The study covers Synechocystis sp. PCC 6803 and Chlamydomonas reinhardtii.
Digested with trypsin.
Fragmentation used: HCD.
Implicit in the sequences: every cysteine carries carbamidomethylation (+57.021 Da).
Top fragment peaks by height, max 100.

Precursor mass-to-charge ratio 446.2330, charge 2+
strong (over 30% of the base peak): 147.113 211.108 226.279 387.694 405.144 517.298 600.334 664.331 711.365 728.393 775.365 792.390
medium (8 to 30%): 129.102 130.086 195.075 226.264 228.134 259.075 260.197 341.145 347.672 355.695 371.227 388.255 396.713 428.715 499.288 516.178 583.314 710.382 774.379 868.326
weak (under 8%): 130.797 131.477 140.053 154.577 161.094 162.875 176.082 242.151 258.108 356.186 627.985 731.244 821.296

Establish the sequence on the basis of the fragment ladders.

A precursor at m/z 446.2330 with charge 2+ means a neutral mass of 890.451 Da.

The y ions, taken from the C-terminus, build up from water plus a proton (19.018):
y1 147.113: +128.095 = K
y2 260.197: +113.084 = L/I
y3 388.255: +128.058 = Q
y4 517.298: +129.043 = E
y5 664.331: +147.033 = M(+15.99)
y6 792.390: +128.059 = Q
Whole peptide (MH+) minus the last y ion: 99.07 = V

VQM(+15.99)EQLK, calculated mass 890.453 Da, is the peptide that was matched. Note that the steps do not separate L from I.

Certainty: near certain
Interpreted peaks:
129.102,y_1-H2O
130.086,y_1-NH3
147.113,y_1
211.108,b_2-NH3
228.134,b_2
242.151,internal QL
258.108,internal EQ
260.197,y_2
371.227,y_3-NH3
387.694,y_6-H2O²⁺
388.255,y_3
405.144,internal QM(+15.99)E
499.288,y_4-H2O
517.298,y_4
600.334,y_5-CH4SO
664.331,y_5
728.393,y_6-CH4SO
774.379,y_6-H2O
775.365,y_6-NH3
792.390,y_6